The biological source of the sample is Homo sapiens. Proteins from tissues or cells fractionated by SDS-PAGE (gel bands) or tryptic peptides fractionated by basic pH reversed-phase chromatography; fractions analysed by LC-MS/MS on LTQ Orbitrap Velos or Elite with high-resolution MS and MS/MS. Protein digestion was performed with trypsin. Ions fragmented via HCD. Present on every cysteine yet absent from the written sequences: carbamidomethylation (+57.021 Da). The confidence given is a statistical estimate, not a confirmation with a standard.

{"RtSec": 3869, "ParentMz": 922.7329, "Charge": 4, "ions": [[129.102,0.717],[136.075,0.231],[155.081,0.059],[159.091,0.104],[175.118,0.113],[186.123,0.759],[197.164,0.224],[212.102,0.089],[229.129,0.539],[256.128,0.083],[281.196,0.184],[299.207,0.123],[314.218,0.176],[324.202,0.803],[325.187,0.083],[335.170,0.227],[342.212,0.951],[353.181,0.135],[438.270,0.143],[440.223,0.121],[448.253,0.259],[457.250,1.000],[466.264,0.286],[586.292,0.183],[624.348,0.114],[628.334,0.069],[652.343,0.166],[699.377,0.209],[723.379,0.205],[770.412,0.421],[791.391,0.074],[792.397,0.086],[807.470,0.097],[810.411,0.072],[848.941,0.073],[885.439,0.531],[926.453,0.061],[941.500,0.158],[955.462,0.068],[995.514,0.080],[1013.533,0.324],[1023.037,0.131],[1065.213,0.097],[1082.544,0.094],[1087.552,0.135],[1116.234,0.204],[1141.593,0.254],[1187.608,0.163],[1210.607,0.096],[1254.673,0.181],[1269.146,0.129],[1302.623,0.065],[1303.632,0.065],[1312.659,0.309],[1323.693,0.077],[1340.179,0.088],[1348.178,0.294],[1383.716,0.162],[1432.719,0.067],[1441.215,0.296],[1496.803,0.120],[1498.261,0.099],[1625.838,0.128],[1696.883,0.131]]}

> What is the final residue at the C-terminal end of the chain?
Arginine (R).

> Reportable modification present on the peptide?
Yes, modified as follows: carbamylation on the N-terminus.

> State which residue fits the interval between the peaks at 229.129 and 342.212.
The interval measures 113.083 and matches leucine or isoleucine (L/I), residue mass 113.084.

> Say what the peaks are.
136.075 = Y immonium | 155.081 = internal-PG | 159.091 = W immonium | 175.118 = y1 | 186.123 = internal-GK | 212.102 = b2-NH3 | 229.129 = b2 | 256.128 = internal-GPT | 314.218 = a3 | 324.202 = b3-H2O | 325.187 = b3-NH3 | 342.212 = b3 | 353.181 = internal-PGPT | 440.223 = y4-NH3 | 457.250 = y4 | 466.264 = internal-PGPTL | 586.292 = y5 | 652.343 = internal-PGPTLW | 699.377 = y6 | 770.412 = y7 | 807.470 = b8 | 848.941 = y15 2+ | 885.439 = y8 | 941.500 = y17 2+ | 995.514 = y9-H2O | 1013.533 = y9 | 1023.037 = y18 2+ | 1087.552 = y19 2+ | 1116.234 = y30 3+ | 1141.593 = y10 | 1187.608 = y21 2+ | 1254.673 = y11 | 1269.146 = y22 2+ | 1312.659 = y23 2+ | 1348.178 = y24 2+ | 1383.716 = y12 | 1441.215 = y25 2+ | 1496.803 = y13 | 1625.838 = y14 | 1696.883 = y15

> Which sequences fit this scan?
[+43.0058]-GKLPGPTLWASYSLEYGKAELEIQKDALEPGQR
Conf.: 0.99